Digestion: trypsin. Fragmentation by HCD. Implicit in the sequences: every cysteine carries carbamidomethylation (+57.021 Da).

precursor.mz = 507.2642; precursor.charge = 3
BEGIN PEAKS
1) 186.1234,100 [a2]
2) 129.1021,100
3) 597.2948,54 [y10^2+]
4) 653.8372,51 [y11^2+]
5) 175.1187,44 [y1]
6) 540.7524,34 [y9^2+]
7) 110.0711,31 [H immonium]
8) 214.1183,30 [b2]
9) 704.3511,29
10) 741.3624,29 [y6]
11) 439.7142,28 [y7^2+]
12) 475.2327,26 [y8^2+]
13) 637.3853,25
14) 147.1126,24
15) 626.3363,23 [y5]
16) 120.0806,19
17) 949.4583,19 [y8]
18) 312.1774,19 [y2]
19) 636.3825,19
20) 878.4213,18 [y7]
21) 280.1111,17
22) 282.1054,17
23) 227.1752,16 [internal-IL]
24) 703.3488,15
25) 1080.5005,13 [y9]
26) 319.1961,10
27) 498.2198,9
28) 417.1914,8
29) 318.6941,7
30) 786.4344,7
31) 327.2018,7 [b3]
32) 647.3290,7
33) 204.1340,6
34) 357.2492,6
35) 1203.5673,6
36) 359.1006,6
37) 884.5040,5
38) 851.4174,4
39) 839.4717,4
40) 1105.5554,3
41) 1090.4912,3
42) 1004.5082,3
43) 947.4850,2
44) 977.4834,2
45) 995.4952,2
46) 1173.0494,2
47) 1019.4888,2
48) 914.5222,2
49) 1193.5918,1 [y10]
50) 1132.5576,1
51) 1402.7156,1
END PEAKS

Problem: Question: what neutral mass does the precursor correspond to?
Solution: The value is 1518.771 Da, the product of (m/z − 1.00728) and 3.

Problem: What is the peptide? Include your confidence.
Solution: NVILMAHDGKEHR, probability 0.99

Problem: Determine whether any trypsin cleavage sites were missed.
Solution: Missed cleavages: 1; C-terminal to K10.

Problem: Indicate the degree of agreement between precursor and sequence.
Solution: Taking 507.2648 as the calculated m/z, the error equals -1.2 ppm.

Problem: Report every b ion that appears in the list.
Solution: b2 and b3.